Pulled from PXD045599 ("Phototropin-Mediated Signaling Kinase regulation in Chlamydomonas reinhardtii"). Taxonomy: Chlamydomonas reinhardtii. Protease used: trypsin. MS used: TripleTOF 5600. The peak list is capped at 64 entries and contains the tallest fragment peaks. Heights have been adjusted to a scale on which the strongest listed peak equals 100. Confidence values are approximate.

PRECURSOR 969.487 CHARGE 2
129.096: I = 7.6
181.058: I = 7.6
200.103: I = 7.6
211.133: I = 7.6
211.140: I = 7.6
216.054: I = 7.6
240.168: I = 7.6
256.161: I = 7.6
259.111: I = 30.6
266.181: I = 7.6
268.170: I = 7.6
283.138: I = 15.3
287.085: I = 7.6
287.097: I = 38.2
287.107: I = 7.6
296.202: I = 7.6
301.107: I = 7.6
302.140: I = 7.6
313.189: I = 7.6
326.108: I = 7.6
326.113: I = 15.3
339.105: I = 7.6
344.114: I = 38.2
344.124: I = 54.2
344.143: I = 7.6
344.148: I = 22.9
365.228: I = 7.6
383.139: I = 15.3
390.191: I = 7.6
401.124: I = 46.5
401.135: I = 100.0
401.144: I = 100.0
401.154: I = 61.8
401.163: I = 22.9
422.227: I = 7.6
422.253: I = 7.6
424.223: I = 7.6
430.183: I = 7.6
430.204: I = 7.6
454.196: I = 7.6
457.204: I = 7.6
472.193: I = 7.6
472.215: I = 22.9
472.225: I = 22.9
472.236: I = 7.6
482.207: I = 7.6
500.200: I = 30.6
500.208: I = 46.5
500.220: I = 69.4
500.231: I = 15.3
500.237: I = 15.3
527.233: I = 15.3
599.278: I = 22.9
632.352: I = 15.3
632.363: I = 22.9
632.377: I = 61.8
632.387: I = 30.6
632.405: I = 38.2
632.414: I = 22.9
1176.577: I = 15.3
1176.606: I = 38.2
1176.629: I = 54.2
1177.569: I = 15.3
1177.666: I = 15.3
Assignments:
632.377,y6
1176.606,y12
287.097,b3
344.124,b4
401.144,b5
500.208,b6
599.278,b7
326.108,b4-H2O
482.207,b6-H2O
472.215,a6
283.138,internal PGGA
313.189,internal GGVV
Best hit: [Carbamyl]-GDAGGVVYPGGAFDPLGFAK
Confidence: possible
Also possible: none
Observed mass: 1936.959 Da